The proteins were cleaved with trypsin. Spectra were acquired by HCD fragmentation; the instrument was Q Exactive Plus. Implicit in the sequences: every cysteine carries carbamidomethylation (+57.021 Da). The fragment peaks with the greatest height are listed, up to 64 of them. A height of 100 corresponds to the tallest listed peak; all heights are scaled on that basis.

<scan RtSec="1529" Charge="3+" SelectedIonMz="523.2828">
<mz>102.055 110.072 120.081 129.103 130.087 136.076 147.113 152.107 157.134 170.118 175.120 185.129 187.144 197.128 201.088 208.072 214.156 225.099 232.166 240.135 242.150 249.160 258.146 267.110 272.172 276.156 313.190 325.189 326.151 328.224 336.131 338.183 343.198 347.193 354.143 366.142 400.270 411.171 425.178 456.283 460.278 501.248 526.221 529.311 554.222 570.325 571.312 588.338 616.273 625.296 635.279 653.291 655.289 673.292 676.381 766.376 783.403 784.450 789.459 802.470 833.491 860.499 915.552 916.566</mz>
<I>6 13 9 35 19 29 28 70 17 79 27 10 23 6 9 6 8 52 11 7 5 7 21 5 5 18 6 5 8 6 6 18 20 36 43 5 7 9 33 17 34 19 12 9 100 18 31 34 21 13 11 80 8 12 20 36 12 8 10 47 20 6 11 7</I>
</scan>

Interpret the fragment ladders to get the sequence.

Precursor (3+) at m/z 523.2828: neutral mass 1566.827 Da.

Series: y; read from: C-terminus; start: water plus a proton (19.018):
y1 147.113: +128.095 = K
y2 276.156: +129.043 = E
y3 347.193: +71.037 = A
y4 460.278: +113.085 = L/I
y5 588.338: +128.060 = Q
y? 802.470: +214.132 = a mass that would fit L/I + T
y? 915.552: +113.082 = L/I
Last y ion to whole peptide (MH+): 652.28 = an open gap

b ladder, starting at 1.007 for a proton, read from the N-terminus:
b2 225.099: +224.092 = a mass that would fit H + S
b3 354.143: +129.044 = E
b4 425.178: +71.035 = A
b5 554.222: +129.044 = E
b6 653.291: +99.069 = V
b7 766.376: +113.085 = L/I

Sequence with mass gaps: [224.092]EAEVL[214.132]QLAEK. L = Leu or Ile.

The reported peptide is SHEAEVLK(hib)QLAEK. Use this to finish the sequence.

The gap of 224.092 is SH, calculated 224.091.
The gap of 214.132 is K(hib), calculated 214.132.
Calculated mass 1566.825 Da; observed 1566.827 Da.

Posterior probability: 90%
Ion assignments: 147.113 [y1], 276.156 [y2], 347.193 [y3], 460.278 [y4], 588.338 [y5], 802.470 [y6], 915.552 [y7], 225.099 [b2], 354.143 [b3], 425.178 [b4], 554.222 [b5], 653.291 [b6], 766.376 [b7], 129.103 [y1-H2O], 130.087 [y1-NH3], 258.146 [y2-H2O], 570.325 [y5-H2O], 571.312 [y5-NH3], 336.131 [b3-H2O], 635.279 [b6-H2O], 625.296 [a6], 157.134 [internal LA-CO], 185.129 [internal LA], 201.088 [internal EA], 214.156 [internal QL-CO], 242.150 [internal QL], 267.110 [internal HE], 313.190 [internal QLA], 328.224 [internal LK(hib)], 343.198 [internal K(hib)Q], 456.283 [internal LK(hib)Q], 102.055 [immonium E], 110.072 [immonium H]